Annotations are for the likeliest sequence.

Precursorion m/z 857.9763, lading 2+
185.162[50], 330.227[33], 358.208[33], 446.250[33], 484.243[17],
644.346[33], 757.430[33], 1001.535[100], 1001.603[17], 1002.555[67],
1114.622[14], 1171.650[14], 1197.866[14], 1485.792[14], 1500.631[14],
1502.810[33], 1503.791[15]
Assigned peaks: y4 = 446.250 | y6 +PT = 644.346 | y7 +L = 757.430 | y9 +PF = 1001.535 | y10 +I = 1114.622 | y11 +G = 1171.650 | y14 +ETT = 1502.810 | y14-17 = 1485.792 | a2 = 185.162
Candidates, best first:
#1 LVETTGIPFLPTPMAK (0.90)
Modified residues: none
Precursor mass error: +0.3 ppm
Explained intensity: 61%
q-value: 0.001
Protein match: 2-hydroxyacyl-CoA lyase (LOC101501749, A0A1S2XGX2)
Taxon: Cicer arietinum

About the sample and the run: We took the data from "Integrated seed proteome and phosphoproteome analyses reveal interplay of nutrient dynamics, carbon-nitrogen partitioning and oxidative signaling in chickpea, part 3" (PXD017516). The sample is from Cicer arietinum. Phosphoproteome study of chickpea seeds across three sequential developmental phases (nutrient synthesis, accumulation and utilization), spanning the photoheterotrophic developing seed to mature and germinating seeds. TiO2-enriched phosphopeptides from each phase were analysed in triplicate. The digesting enzyme was trypsin. Run on TripleTOF 6600.